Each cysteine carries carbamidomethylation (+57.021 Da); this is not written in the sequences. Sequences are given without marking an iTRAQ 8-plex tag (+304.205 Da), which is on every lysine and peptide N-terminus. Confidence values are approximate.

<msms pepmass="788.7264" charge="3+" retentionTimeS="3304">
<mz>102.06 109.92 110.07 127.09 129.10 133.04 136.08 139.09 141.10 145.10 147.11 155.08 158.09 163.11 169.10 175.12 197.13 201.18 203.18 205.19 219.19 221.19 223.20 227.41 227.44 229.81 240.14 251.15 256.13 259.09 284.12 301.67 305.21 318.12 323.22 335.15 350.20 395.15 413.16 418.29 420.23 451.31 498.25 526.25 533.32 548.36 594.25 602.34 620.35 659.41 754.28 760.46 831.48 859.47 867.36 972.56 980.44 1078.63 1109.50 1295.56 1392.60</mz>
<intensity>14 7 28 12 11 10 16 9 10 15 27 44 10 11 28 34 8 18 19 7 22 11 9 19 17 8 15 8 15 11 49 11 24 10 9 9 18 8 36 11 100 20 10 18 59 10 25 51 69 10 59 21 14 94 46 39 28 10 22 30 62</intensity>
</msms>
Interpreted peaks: 102.06 = imm E, 127.09 = internal PG-CO, 133.04 = imm C(cam), 141.10 = internal PA-CO, 155.08 = internal PG, 158.09 = y1-NH3, 169.10 = internal PA, 175.12 = y1, 240.14 = internal PAA, 256.13 = internal SPA, 284.12 = internal PGE, 305.21 = cleaved tag, 318.12 = y2-NH3, 335.15 = y2, 413.16 = internal PGEE, 420.23 = b1, 526.25 = internal PGEEL, 533.32 = b2, 594.25 = y4, 602.34 = b3-H2O, 620.35 = b3, 754.28 = y5, 859.47 = b6, 867.36 = y6, 972.56 = b7, 980.44 = y7, 1109.50 = y8, 1295.56 = y10, 1392.60 = y11
Call: DISPAALPGEELLCCVCR
Conf.: high
Chemical formula: C92[13C]7H166N27[15N]O32S3 | Error: -0.7 ppm | Intensity explained: 70% | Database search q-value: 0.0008 | Organism: Capra hircus | Residues whose order the peaks leave open: P4-A6, G9-E10, C15-V16

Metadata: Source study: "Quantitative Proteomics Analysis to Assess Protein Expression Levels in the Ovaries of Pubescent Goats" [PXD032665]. Sample origin: Capra hircus. Conditions of this sample: strain: Anhui white goat; material: ovary; itraq mix: prepubertal and pubertal ovaries. Digestion enzyme: trypsin. Spectra from Q Exactive HF.